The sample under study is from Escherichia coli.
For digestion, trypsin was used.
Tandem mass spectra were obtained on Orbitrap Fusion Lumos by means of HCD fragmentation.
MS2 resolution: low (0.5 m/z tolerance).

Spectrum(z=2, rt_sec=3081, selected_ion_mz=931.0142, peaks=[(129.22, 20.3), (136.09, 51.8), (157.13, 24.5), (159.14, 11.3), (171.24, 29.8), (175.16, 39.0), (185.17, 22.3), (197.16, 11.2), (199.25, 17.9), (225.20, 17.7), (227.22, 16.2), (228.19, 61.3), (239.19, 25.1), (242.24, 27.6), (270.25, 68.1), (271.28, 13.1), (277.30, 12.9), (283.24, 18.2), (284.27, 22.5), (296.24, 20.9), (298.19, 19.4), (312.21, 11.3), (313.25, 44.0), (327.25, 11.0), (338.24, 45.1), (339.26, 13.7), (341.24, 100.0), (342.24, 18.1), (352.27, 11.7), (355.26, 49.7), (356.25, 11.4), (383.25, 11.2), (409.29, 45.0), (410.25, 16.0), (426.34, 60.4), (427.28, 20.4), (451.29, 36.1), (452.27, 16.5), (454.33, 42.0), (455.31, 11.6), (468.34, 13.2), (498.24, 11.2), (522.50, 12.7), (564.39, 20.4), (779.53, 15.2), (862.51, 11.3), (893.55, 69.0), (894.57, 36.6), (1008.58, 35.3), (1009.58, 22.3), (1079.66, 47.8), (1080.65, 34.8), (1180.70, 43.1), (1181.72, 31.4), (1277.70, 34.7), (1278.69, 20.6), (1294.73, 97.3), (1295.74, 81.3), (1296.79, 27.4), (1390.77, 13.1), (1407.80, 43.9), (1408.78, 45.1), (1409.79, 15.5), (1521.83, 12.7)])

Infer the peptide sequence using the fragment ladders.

The precursor appears at m/z 931.0142 with charge 2+; its neutral mass is 1860.014 Da.

With water plus a proton (19.018) as the starting point, the y ladder from the C-terminus reads:
y1 175.16: +156.14 = R
y2 338.24: +163.08 = Y
y3 451.29: +113.05 = L/I
y4 564.39: +113.10 = L/I
y6 779.53: +215.14 = tentatively K/Q + S, or N + T, order unknown
y7 893.55: +114.02 = N
y8 1008.58: +115.03 = D
y9 1079.66: +71.08 = A
y10 1180.70: +101.04 = T
y11 1294.73: +114.03 = N
y12 1407.80: +113.07 = L/I
End of the y ladder to MH+: 453.22 = an unread stretch

b fragments, read from the N-terminus, starting with one proton (1.007):
b2 171.24: +170.23 = tentatively A + V, or G + L/I, order unknown
b3 270.25: +99.01 = V
b4 341.24: +70.99 = A
b5 454.33: +113.09 = L/I

That gives <gap 170.23>VALLNTADN<gap 215.14>LLYR; these steps do not settle the rest. Mass does not tell L from I, so L stands for either.

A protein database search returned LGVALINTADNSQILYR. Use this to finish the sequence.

LG accounts for the 170.23 gap (calc. 170.106).
SQ accounts for the 215.14 gap (calc. 215.091).
Calculated mass 1860.011 Da; observed 1860.014 Da.

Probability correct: 99%
Interpreted peaks: {"175.16": "y1", "338.24": "y2", "451.29": "y3", "564.39": "y4", "779.53": "y6", "893.55": "y7", "1008.58": "y8", "1079.66": "y9", "1180.70": "y10", "1294.73": "y11", "1407.80": "y12", "171.24": "b2", "270.25": "b3", "341.24": "b4", "454.33": "b5", "157.13": "y1-H2O", "1277.70": "y11-NH3", "1390.77": "y12-NH3", "242.24": "a3", "313.25": "a4", "426.34": "a5", "136.09": "imm Y", "455.31": "b5 isotope", "894.57": "y7 isotope", "1009.58": "y8 isotope", "1080.65": "y9 isotope", "1181.72": "y10 isotope", "1278.69": "y11-NH3 isotope", "1295.74": "y11 isotope", "1408.78": "y12 isotope"}